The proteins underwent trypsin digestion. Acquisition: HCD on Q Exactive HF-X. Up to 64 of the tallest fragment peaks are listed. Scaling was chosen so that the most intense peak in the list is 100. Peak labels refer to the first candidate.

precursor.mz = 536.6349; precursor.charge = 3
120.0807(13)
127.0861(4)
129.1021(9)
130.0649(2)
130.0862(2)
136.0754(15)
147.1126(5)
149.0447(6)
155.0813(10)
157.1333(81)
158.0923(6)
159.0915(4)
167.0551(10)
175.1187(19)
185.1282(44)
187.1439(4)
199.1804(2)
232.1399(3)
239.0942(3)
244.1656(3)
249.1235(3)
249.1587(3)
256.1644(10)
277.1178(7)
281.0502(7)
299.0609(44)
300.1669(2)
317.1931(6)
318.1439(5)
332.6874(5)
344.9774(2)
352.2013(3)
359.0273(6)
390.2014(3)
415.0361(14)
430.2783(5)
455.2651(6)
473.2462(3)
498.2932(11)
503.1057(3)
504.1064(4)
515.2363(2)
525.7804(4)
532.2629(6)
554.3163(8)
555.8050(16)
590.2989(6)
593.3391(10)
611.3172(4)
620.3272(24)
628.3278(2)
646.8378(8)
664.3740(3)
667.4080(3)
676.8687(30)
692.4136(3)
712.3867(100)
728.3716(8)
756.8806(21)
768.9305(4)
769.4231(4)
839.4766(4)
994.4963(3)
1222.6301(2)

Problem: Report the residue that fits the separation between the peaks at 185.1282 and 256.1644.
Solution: Gap of 71.0362 observed, consistent with residue mass 71.0371 for alanine (A).

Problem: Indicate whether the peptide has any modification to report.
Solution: Nope.

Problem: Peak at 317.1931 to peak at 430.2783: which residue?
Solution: The gap comes to 113.0852. The residue that fits is leucine or isoleucine (L/I), residue mass 113.0841.

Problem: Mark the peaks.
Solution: y1 +R 175.1187; y3 +AA 317.1931; y4 +I 430.2783; y5 +Y 593.3391; y6 +V 692.4136; y7 +F 839.4766; y9²⁺ +DR 555.8050; y10²⁺ +E 620.3272; y11²⁺ +I 676.8687; y12²⁺ +A 712.3867; y13²⁺ +L 768.9305; b2 +AL 185.1282; b3 +A 256.1644; b5 +IE 498.2932; b7 +DR 769.4231; y1-NH3 158.0923; y3-NH3 300.1669; y10-NH3 1222.6301; y10-H2O²⁺ 611.3172; a2 157.1333; Imm-F 120.0807; Imm-Y 136.0754

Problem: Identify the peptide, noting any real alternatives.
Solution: ALAIEDRFVYIAAR
Probability: 0.99

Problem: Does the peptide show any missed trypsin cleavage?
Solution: 1 in total, after R7.

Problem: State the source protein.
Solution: Kelch-like protein 11 (KLHL11, Q9NVR0), residues 496 to 509.

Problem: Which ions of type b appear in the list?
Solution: b2, b3, b5 and b7.

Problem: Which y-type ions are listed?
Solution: y1, y3, y4, y5, y6, y7, y9, y10, y11, y12 and y13.